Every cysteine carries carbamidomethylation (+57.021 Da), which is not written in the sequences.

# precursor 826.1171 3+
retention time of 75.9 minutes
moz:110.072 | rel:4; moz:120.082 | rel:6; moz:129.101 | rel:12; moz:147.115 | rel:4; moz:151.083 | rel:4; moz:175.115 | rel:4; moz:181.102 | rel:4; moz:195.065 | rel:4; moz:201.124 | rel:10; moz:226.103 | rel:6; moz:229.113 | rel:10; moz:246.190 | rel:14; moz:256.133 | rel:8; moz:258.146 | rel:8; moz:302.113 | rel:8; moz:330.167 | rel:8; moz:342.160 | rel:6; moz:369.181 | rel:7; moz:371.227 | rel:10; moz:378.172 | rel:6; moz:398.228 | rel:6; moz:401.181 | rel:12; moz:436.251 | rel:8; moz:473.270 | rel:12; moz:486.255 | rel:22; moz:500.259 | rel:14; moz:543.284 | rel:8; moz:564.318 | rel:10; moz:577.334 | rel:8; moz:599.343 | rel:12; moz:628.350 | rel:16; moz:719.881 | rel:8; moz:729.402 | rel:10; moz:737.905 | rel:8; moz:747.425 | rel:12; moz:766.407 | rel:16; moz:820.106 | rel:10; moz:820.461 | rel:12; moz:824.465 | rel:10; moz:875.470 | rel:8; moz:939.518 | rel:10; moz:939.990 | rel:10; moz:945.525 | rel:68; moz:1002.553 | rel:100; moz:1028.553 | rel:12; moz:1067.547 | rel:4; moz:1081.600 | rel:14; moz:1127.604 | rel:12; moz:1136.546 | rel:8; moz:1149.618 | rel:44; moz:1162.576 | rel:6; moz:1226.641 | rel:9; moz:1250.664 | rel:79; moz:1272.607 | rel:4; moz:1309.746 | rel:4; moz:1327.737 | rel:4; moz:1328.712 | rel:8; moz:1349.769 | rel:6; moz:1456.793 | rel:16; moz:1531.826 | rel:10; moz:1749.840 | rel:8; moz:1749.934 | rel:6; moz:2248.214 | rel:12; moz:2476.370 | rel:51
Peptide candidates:
- VETGVIKPGM[Oxidation]VVTFGPTGLTTEVK [secure, 98%]
Mods: oxidation on M10
Calculated mass: 2475.3295 Da
Matched intensity: 65%
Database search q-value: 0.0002
Observed mass: 2475.329 Da
Peak labels: 147.115 y1 | 747.425 y7 | 945.525 y9 | 473.270 y9^2 | 1002.553 y10 | 1149.618 y11 | 1250.664 y12 | 1749.934 y17 | 875.470 y17^2 | 939.518 y18^2 | 2248.214 y22 | 330.167 b3 | 486.255 b5 | 599.343 b6 | 1028.553 b10 | 1127.604 b11 | 564.318 b11^2 | 1327.737 b13 | 737.905 b14^2 | 1531.826 b15 | 766.407 b15^2 | 129.101 y1-18 | 729.402 y7-18 | 369.181 b4-18 | 1456.793 b14-18 | 201.124 a2 | 820.106 p-18^3 | 258.146 int(TGV) | 500.259 int(PGM[Oxidation]VV) | 120.082 F immonium

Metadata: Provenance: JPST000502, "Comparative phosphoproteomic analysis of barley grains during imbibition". Embryos from imbibed half-grains were extracted in 8 M urea, digested with Lys-C and trypsin, and SDB-XC desalted. Phosphopeptides were enriched by HAMMOC titania tips and analysed by LC-MS/MS on a TripleTOF 5600. Conditions of this sample: organism: Hordeum vulgare; strain: Golden Promise; material: embryo; extract: phosphopeptide enrichment (HAMMOC, titania). Proteins were proteolysed with trypsin. These spectra were measured on TripleTOF 5600.